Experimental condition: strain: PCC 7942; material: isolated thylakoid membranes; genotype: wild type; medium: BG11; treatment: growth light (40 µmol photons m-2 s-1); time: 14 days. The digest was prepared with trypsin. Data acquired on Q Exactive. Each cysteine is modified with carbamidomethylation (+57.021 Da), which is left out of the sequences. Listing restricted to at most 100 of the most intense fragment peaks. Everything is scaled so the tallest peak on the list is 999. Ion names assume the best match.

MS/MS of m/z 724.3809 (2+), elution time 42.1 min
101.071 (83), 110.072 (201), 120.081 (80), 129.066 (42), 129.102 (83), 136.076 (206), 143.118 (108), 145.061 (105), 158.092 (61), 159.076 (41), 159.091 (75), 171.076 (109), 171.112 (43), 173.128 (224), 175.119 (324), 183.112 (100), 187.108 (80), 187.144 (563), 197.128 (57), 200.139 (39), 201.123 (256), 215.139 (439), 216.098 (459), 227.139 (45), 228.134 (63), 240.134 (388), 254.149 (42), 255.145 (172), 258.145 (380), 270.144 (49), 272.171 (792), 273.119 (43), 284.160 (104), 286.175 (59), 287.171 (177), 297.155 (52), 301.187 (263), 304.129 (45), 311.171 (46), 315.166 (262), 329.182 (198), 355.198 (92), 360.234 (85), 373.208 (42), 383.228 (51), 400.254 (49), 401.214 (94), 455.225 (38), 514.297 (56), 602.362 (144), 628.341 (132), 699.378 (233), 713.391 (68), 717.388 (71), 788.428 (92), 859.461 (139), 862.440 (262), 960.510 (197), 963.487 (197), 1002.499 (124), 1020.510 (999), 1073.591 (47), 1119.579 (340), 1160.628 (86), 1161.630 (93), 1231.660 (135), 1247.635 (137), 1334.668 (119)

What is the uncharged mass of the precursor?
(m/z − 1.00728) × 2 = 1446.747 Da.

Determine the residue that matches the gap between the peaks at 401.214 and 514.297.
The match is leucine or isoleucine (L/I): gap 113.083, residue mass 113.084.

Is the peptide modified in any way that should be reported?
No reportable modification.

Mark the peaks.
1020.510 -> y9, 272.171 -> y2, 216.098 -> int. SGA, 240.134 -> b3-H2O, 258.145 -> b3, 1119.579 -> y10, 175.119 -> y1, 301.187 -> a4, 862.440 -> y7, 315.166 -> int. SGAV, 201.123 -> b2, 699.378 -> y6, 173.128 -> a2, 136.076 -> Imm-Y, 329.182 -> b4, 963.487 -> y8, 255.145 -> y2-NH3, 1247.635 -> y12, 628.341 -> y5, 1002.499 -> y9-H2O, 1334.668 -> y13, 143.118 -> int. AV-CO, 145.061 -> int. SG, 183.112 -> b2-H2O, 401.214 -> y3, 101.071 -> int. GA-CO, 228.134 -> int. NI, 158.092 -> y1-NH3, 514.297 -> y4, 311.171 -> b4-H2O, 171.112 -> int. AV, 129.066 -> int. GA, 159.076 -> int. GT, 200.139 -> int. NI-CO

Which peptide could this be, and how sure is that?
1) ISGAVGTYANIEPR (confident)
Probable second peptide in the scan: TLASLTAADLEGKR, charge 2, m/z 723.40; its peaks: 215.139 -> b2, 286.175 -> b3, 360.234 -> y3, 373.208 -> b4, 602.362 -> y5, 717.388 -> y6, 788.428 -> y7, 859.461 -> y8, 960.510 -> y9, 1073.591 -> y10, 1160.628 -> y11, 1231.660 -> y12